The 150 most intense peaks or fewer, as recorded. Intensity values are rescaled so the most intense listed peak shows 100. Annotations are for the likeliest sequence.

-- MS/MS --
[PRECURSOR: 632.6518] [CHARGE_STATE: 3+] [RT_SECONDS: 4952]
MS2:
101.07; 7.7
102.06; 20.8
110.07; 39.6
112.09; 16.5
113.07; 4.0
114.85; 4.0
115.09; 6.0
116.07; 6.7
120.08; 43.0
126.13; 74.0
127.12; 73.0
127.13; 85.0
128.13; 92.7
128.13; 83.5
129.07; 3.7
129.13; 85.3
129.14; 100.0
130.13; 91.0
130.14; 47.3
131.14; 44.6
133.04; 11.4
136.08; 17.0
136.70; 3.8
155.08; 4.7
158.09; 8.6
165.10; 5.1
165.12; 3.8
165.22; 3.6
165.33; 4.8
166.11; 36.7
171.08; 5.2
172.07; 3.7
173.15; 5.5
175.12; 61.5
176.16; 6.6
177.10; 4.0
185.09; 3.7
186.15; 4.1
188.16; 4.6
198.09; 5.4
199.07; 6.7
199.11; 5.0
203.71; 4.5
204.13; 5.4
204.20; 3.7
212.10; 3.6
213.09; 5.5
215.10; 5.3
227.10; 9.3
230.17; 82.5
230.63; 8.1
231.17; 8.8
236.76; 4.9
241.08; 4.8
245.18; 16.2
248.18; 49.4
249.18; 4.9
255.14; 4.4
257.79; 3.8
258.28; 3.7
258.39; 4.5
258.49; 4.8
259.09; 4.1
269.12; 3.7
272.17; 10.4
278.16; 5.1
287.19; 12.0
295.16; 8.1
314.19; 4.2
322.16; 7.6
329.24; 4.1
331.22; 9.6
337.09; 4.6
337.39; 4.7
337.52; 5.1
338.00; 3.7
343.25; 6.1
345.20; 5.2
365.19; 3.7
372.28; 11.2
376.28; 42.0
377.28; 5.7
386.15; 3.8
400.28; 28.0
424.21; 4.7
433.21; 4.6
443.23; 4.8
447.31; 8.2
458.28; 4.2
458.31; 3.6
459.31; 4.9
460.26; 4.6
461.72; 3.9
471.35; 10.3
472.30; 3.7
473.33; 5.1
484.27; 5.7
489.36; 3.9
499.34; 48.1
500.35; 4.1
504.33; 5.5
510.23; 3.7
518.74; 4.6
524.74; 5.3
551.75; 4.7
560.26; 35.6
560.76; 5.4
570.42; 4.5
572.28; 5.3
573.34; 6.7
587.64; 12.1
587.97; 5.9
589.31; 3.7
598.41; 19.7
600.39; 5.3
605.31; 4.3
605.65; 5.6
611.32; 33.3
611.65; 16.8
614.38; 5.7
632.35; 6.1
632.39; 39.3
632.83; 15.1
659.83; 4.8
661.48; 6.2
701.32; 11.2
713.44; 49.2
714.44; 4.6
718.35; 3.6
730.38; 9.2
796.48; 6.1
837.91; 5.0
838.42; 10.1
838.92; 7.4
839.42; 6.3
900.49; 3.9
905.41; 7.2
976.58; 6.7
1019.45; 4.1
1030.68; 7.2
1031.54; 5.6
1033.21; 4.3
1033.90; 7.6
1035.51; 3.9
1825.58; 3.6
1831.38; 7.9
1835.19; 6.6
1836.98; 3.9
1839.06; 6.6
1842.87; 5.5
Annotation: 102.06 (imm(E)) | 112.09 (imm(R-17)) | 120.08 (imm(F)) | 126.13 (reporter) | 127.12 (reporter) | 127.13 (reporter) | 128.13 (reporter) | 128.13 (reporter) | 129.13 (reporter) | 129.14 (reporter) | 130.13 (reporter) | 130.14 (reporter) | 131.14 (reporter) | 158.09 (y1-17) | 166.11 (y2^2+) | 175.12 (y1) | 230.17 (intact tag) | 230.63 (y3^2+) | 231.17 (intact tag isotope) | 287.19 (b1) | 295.16 (y4^2+) | 314.19 (y2-17) | 331.22 (y2) | 372.28 (a2) | 400.28 (b2) | 424.21 (y6-18^2+) | 433.21 (y6^2+) | 443.23 (y3-17) | 460.26 (y3) | 461.72 (y7^2+) | 471.35 (a3) | 499.34 (b3) | 500.35 (b3 isotope) | 510.23 (y8-17^2+) | 518.74 (y8^2+) | 570.42 (a4) | 572.28 (y4-17) | 589.31 (y4) | 598.41 (b4) | 611.32 (precursor-64^3+) | 611.65 (precursor-64^3+ isotope) | 701.32 (y5-17) | 713.44 (b5) | 714.44 (b5 isotope) | 718.35 (y5) | 796.48 (b6-64) | 905.41 (y7-17) | 1019.45 (y8-17) | 1031.54 (b8)
Peptide call: [+229.1629]-GLVVDM[+15.9949]NGFEEERR
Match confidence: 0.99
Modified residues: a TMT 6/10/11-plex tag on the N-terminus and oxidation on M6
Chemical formula: C77[13C]4H131N22[15N]O27S
Calculated mass: 1894.9410 Da
Matched intensity: 65%
Bond coverage: 13 of 13
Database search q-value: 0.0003
Species: Mus musculus
Residues the ladder does not order: none

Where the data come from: Organism: Mus musculus. Sample conditions: material: primary lung fibroblasts; tmt channels: control, hypoosmotic, hyperosmotic, low temperature, high temperature (duplicates) mixed in one run. The proteins were cleaved with trypsin. Fragmentation was carried out by HCD, with Q Exactive as the instrument.